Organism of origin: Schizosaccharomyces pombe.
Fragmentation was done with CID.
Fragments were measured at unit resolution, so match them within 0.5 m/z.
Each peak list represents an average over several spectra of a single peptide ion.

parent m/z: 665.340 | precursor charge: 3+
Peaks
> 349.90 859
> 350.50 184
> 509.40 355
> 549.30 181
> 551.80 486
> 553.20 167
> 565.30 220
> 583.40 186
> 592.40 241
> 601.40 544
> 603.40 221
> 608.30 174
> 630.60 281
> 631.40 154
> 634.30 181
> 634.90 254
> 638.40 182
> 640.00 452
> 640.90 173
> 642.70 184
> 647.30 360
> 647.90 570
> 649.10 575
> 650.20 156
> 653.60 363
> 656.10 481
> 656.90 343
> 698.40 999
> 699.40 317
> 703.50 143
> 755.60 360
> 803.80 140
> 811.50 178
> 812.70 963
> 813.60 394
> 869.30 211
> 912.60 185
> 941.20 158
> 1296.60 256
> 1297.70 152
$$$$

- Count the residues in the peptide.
  19 amino acid residues.

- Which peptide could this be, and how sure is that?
  LGSINSQRPDDLPPSQGGR (0.99)

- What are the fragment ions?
  601.40 = y6, 698.40 = y7, 349.90 = y7++, 811.50 = y8, 647.90 = y12++, 755.60 = y14++, 812.70 = y15++, 869.30 = y16++, 912.60 = y17++, 941.20 = y18++, 592.40 = b11++, 1296.60 = b12, 649.10 = b12++, 640.00 = b12-H2O++, 583.40 = y6-H2O or b11-H2O++, 699.40 = y7 isotope, 1297.70 = b12 isotope

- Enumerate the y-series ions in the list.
  y6, y7, y8, y12, y14, y15, y16, y17 and y18.

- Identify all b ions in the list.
  b11 and b12.

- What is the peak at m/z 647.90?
  At m/z 647.90 the ion is y12++, which denotes the last 12 residues (RPDDLPPSQGGR), charge 2+.

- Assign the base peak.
  m/z 698.40 is identified as y7, representing the last 7 residues (PPSQGGR), charge 1+.